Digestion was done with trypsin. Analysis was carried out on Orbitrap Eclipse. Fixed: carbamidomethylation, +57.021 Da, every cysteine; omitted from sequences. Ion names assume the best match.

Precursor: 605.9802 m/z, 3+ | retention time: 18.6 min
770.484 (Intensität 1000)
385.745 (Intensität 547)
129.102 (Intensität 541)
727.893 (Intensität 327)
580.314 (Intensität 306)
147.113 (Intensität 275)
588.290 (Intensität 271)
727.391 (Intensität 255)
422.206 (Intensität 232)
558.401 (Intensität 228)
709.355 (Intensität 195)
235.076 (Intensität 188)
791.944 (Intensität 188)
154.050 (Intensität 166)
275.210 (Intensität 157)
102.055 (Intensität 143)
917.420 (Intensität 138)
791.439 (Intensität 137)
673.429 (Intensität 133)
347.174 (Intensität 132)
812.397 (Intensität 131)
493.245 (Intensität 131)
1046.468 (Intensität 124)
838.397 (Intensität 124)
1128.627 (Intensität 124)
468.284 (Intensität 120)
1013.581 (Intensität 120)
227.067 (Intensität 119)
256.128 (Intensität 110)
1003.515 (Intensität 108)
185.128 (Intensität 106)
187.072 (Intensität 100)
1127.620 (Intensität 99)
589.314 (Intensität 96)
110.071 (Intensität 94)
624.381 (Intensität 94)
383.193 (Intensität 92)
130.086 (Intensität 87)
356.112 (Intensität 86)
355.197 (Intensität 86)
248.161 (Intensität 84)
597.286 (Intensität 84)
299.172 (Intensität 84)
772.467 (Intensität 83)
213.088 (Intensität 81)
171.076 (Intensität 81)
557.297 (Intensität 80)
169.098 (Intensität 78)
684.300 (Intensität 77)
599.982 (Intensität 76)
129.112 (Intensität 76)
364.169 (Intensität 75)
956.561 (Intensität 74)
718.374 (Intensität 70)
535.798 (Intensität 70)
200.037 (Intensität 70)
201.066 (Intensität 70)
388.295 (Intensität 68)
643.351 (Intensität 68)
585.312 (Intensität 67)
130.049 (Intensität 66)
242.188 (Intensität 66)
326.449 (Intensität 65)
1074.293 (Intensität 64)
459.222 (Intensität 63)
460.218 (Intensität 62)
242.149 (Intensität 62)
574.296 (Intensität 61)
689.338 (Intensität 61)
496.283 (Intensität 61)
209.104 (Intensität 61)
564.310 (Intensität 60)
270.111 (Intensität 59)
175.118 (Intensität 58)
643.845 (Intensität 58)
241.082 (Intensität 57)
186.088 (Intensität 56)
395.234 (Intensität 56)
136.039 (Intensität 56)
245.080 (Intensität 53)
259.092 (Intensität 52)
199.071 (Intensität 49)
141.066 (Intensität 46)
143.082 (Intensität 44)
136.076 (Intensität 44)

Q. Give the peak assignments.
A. 147.11 is y1, 275.21 is y2, 388.30 is y3, 558.40 is y5, 673.43 is y6, 770.48 is y7, 385.75 is y7++, 1013.58 is y10, 535.80 is y11++, 1127.62 is y12, 564.31 is y12++, 643.35 is y14++, 727.39 is y16++, 791.44 is y17++, 235.08 is b2, 689.34 is b7, 917.42 is b11, 1046.47 is b12, 129.10 is y1-H2O, 130.09 is y1-NH3, 171.08 is b2-CH4SO, 299.17 is b3-CH4SO, 599.98 is parent-H2O+++, 186.09 is int. AGG, 270.11 is int. PDG, 383.19 is int. PDGL, 496.28 is int. PDGLL, 102.06 is imm(E), 727.89 is y16++ isotope, 791.94 is y17++ isotope, 1128.63 is y12 isotope

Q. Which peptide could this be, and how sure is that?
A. SM(ox)KPASAGGGGEPDGLLKK (confidence 0.99)

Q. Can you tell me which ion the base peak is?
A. m/z 770.484: y7, the last 7 residues (PDGLLKK), charge 1+.

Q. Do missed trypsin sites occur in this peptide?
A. Yes, 1; the enzyme did not cut after K18.

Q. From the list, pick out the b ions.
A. b2, b7, b11 and b12.

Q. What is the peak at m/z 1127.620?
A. The peak at m/z 1127.620 comes from y12, that is, the last 12 residues (GGGGEPDGLLKK), charge 1+.